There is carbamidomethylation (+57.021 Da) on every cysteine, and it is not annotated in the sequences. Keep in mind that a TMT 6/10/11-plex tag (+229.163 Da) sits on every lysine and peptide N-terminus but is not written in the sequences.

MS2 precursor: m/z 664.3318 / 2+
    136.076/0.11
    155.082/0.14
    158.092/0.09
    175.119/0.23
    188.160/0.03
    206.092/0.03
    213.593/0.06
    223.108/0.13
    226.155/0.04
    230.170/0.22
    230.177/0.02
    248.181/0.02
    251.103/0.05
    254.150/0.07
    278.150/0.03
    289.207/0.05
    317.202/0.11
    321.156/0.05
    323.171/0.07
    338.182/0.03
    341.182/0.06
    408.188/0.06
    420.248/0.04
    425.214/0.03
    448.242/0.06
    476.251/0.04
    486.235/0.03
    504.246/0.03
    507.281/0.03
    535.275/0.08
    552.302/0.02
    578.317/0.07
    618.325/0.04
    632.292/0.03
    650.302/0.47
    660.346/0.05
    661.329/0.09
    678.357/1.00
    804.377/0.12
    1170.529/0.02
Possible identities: {"SMSDPGVSYR": 0.99}
Modified residues: only the fixed ones
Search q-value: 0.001
Protein match: Pyruvate dehydrogenase E1 component subunit alpha, somatic form, mitochondrial (Pdha1, P35486)
Location: 293-302
Protein's organism: Mus musculus
Cleavage: one end was not made by the enzyme
Identified fragments:
ion	m/z
immonium Y	136.08
int PG	155.08
y1-NH3	158.09
y1	175.12
int SY-CO	223.11
tag ion	230.17
int SY	251.10
int PGV	254.15
a1	289.21
b1	317.20
y2-NH3	321.16
y2	338.18
int PGVS	341.18
y3-NH3	408.19
a2	420.25
y3	425.21
b2	448.24
int PGVSY	504.25
a3	507.28
b3	535.28
b4-H2O	632.29
b4	650.30
y6-H2O	660.35
y6-NH3	661.33
y6	678.36
b6	804.38

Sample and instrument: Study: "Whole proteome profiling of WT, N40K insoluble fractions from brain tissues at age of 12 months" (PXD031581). The sample material stems from Mus musculus. Hippocampus extracted with RIPA; insoluble pellet in 8 M urea/2% SDS, in-gel digestion, TMT labeling, basic pH RP-HPLC into 80 fractions, 2.5 h C18 nanoLC gradient, Q Exactive HF data-dependent MS/MS. Recorded for this sample: run type: fraction series; material: hippocampus; time: 12 months of age; extract: RIPA-insoluble fraction (8 M urea, 2% SDS); tmt mix: wild type and N40K transgenic; fraction: 33. Proteolysis: trypsin. Instrument: Q Exactive HF (fragmentation by HCD).